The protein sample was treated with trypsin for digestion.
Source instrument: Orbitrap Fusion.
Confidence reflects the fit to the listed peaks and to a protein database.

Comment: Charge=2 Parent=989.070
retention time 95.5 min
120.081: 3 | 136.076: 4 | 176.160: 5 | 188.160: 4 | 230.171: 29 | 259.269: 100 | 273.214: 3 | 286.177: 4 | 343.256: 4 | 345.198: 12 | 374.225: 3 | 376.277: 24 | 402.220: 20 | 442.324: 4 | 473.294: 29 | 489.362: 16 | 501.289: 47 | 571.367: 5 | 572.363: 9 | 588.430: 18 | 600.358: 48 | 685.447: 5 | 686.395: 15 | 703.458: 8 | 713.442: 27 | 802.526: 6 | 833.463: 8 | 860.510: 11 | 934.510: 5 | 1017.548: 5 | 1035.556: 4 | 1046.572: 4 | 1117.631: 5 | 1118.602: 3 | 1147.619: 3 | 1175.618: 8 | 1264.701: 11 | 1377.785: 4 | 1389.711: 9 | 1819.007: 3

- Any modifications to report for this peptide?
  Modified: yes (a TMT 6/10/11-plex tag on the N-terminus and a TMT 6/10/11-plex tag on K14).

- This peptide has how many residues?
  Peptide length = 14 residues.

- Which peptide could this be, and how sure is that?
  (+229.16)-DGVVIFEGEVDVLK(+229.16), probability 99%

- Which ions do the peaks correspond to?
  600.358 → b4
501.289 → b3
473.294 → a3
230.171 → whole tag
713.442 → b5
376.277 → y1
402.220 → b2
588.430 → y3
489.362 → y2
345.198 → b1
860.510 → b6
1264.701 → y9
1389.711 → b11
572.363 → a4
703.458 → y4
1175.618 → b9
802.526 → y5
1117.631 → y8
685.447 → y4-18
1377.785 → y10
1046.572 → b8
1147.619 → a9
120.081 → imm. F
374.225 → a2

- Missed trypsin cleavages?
  None.

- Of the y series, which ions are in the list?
  y1, y2, y3, y4, y5, y8, y9 and y10.